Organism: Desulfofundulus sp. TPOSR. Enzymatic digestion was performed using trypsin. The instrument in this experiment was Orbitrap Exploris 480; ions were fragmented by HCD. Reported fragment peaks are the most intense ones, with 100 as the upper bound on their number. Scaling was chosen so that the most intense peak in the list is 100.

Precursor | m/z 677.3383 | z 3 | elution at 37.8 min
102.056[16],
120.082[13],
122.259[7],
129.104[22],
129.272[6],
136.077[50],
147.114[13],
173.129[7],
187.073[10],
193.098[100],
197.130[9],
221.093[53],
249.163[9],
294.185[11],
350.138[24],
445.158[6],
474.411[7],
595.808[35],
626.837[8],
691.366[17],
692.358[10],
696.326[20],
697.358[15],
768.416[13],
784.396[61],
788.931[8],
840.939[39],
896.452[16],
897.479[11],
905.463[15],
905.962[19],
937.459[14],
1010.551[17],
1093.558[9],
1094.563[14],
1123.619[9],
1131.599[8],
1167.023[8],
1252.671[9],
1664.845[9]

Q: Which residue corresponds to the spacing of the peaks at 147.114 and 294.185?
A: That is a gap of 147.071, so it matches phenylalanine (F) (residue mass 147.068).

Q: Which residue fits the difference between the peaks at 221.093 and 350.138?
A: The observed gap, 129.045, agrees with the residue mass of glutamate (E), 129.043.

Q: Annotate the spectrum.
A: 102.056 immonium E | 120.082 immonium F | 129.104 y1-H2O | 136.077 immonium Y | 147.114 y1 | 187.073 int GE | 193.098 a2 | 221.093 b2 | 294.185 y2 | 350.138 b3 | 445.158 int GEEE | 626.837 y10²⁺ | 691.366 y11²⁺ | 768.416 y6 | 784.396 y13²⁺ | 840.939 y14²⁺ | 896.452 y15-H2O²⁺ | 905.463 y15²⁺ | 905.962 y15²⁺ isotope | 1010.551 y8 | 1123.619 y9 | 1252.671 y10

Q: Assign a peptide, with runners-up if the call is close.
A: GYELGEEELNKAFQQFK
Assignment confidence: confident, 99%